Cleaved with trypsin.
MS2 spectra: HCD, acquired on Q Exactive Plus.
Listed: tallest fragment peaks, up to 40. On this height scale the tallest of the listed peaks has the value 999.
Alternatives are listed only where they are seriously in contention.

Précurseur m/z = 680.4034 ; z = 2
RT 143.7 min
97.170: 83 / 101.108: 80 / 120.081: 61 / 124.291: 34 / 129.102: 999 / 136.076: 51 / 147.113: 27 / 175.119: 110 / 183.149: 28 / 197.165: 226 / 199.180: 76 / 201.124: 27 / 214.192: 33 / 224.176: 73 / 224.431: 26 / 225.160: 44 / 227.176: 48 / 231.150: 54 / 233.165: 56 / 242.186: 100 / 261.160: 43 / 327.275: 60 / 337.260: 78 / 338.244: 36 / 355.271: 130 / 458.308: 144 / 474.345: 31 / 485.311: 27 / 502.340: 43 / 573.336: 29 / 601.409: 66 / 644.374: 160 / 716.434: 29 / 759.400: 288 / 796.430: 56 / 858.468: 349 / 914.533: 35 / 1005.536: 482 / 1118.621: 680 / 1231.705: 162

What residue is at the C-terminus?
Arginine (R)

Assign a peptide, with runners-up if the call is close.
KIIFVDADAIVR, 0.99

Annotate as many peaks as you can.
101.108 = a1; 120.081 = Imm-F; 175.119 = y1; 199.180 = int. II-CO; 214.192 = a2; 224.176 = b2-H2O; 225.160 = b2-NH3; 227.176 = int. II; 233.165 = int. IF-CO; 242.186 = b2; 261.160 = int. IF; 327.275 = a3; 337.260 = b3-H2O; 338.244 = b3-NH3; 355.271 = b3; 458.308 = y4; 474.345 = a4; 485.311 = b4-NH3; 502.340 = b4; 573.336 = y5; 601.409 = b5; 644.374 = y6; 716.434 = b6; 759.400 = y7; 858.468 = y8; 1005.536 = y9; 1118.621 = y10; 1231.705 = y11

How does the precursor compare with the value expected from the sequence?
From the calculated m/z, 680.4034, an error of 0.0 ppm follows.

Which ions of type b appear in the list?
b2, b3, b4, b5 and b6.

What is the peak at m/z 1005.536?
m/z 1005.536 represents y9, namely the last 9 residues (FVDADAIVR), charge 1+.